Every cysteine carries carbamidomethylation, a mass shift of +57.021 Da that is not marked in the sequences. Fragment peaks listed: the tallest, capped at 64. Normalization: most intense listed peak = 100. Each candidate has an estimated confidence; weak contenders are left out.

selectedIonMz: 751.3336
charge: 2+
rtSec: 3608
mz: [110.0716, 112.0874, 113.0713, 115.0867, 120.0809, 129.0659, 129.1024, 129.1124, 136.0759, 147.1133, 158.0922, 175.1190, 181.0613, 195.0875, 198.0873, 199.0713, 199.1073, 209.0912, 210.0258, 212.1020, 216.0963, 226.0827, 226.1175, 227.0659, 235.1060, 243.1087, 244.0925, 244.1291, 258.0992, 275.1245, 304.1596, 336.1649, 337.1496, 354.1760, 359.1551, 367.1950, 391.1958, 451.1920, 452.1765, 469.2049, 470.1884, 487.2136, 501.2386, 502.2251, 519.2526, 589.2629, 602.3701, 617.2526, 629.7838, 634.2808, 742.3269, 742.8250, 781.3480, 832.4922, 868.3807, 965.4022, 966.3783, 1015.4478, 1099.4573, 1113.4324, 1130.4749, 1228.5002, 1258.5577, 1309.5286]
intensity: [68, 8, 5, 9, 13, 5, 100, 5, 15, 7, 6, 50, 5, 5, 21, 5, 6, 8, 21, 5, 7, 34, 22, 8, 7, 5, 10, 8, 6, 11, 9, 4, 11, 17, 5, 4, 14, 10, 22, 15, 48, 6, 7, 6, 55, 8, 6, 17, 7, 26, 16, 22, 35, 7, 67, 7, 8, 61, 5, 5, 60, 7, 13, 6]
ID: QDKDFSFDQSER
Probability: 0.99
Chemical formula: C63H92N18O25
Mass error: +3.0 ppm
Bonds covered: 10 of 11
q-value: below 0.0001
Source protein: Repetin (RPTN, Q6XPR3)
Residues: 188-199
Protein's organism: Homo sapiens
Labelled peaks: immonium R-NH3 (112.0874), immonium F (120.0809), immonium R (129.1124), y1-NH3 (158.0922), y1 (175.1190), a2 (216.0963), b2-H2O (226.0827), b2-NH3 (227.0659), internal FS (235.1060), b2 (244.0925), internal DK (244.1291), y2 (304.1596), b3-H2O (354.1760), internal DKD (359.1551), y3 (391.1958), b4-H2O (469.2049), b4-NH3 (470.1884), b4 (487.2136), y4-H2O (501.2386), y4-NH3 (502.2251), y4 (519.2526), b5-NH3 (617.2526), y10++ (629.7838), b5 (634.2808), precursor-H2O++ (742.3269), precursor-NH3++ (742.8250), y6 (781.3480), b7 (868.3807), b8-H2O (965.4022), b8-NH3 (966.3783), y8 (1015.4478), y9-NH3 (1113.4324), y9 (1130.4749), y10 (1258.5577), b11-H2O (1309.5286)

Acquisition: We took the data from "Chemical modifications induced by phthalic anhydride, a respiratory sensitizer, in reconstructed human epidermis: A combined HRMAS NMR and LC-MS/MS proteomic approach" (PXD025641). The sample is from Homo sapiens. Recorded for this sample: material: reconstructed human epidermis; treatment: phthalic anhydride (13C). The protein sample was treated with trypsin for digestion. Mass spectrometer: Q Exactive HF.